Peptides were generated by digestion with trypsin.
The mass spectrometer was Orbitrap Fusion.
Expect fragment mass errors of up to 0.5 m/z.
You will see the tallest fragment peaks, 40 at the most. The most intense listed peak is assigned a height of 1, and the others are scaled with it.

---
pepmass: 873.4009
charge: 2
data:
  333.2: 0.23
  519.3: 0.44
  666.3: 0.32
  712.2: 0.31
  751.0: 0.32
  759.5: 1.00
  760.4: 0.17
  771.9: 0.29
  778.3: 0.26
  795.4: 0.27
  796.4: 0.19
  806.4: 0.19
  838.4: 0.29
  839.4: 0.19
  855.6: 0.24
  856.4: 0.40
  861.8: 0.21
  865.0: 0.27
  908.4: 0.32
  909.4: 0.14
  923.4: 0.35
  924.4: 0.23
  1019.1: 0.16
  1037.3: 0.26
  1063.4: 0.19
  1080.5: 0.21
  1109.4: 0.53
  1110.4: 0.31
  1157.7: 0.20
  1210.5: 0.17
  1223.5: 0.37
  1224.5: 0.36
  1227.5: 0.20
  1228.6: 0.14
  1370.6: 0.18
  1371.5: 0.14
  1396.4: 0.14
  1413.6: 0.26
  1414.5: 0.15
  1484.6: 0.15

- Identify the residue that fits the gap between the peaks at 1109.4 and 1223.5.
  They sit 114.1 apart, and that matches asparagine (N) (residue mass 114.0).

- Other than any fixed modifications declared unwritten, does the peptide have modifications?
  No modifications to list.

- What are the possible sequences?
  VEFFNGEQEFWASR
ID confidence: 99%

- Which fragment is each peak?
  333.2 y3
519.3 y4
666.3 y5
759.5 y12++
778.3 y6-NH3
795.4 y6
806.4 b7-NH3
923.4 y7
924.4 y7 isotope
1063.4 b9-NH3
1080.5 b9
1109.4 y9
1110.4 y9 isotope
1210.5 b10-NH3
1223.5 y10
1224.5 y10 isotope
1227.5 b10
1228.6 b10 isotope
1370.6 y11
1371.5 y11 isotope
1413.6 b11
1414.5 b11 isotope
1484.6 b12

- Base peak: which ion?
  m/z: 759.5 | Ion: y12++ | Description: the last 12 residues (FFNGEQEFWASR), charge 2+

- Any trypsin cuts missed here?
  Zero missed sites.